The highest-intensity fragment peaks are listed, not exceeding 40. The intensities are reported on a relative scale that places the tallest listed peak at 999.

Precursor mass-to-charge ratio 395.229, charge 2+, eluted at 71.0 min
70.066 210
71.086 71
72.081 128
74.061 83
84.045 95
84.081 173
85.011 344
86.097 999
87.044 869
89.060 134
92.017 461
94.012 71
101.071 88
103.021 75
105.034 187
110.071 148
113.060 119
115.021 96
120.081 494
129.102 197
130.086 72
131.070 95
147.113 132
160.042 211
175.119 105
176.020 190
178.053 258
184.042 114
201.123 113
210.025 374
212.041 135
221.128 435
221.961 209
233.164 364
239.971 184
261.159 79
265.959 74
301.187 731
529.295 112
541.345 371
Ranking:
  LFIDPGK [favoured, 75%]
  other [outside chance, 25%]
Measured neutral mass: 788.443 Da
Assigned peaks:
70.066 210 imm P
71.086 71 unknown
72.081 128 unknown
74.061 83 unknown
84.045 95 unknown
84.081 173 imm K-NH3
85.011 344 unknown
86.097 999 imm L/I
87.044 869 unknown
89.060 134 unknown
92.017 461 unknown
94.012 71 unknown
101.071 88 unknown
103.021 75 unknown
105.034 187 unknown
110.071 148 unknown
113.060 119 unknown
115.021 96 unknown
120.081 494 imm F
129.102 197 y(1)-H2O
130.086 72 y(1)-NH3
131.070 95 unknown
147.113 132 y(1)
160.042 211 unknown
175.119 105 unknown
176.020 190 unknown
178.053 258 unknown
184.042 114 unknown
201.123 113 unknown
210.025 374 unknown
212.041 135 unknown
221.128 435 unknown
221.961 209 unknown
233.164 364 a(2)
239.971 184 unknown
261.159 79 b(2)
265.959 74 unknown
301.187 731 y(3)
529.295 112 y(5)
541.345 371 unknown

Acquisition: organism=Drosophila melanogaster. Conditions of this sample: material: whole adult flies; extract: anti-GFP immunoprecipitate. Digestion of the proteins employed trypsin. Spectra from Q Exactive.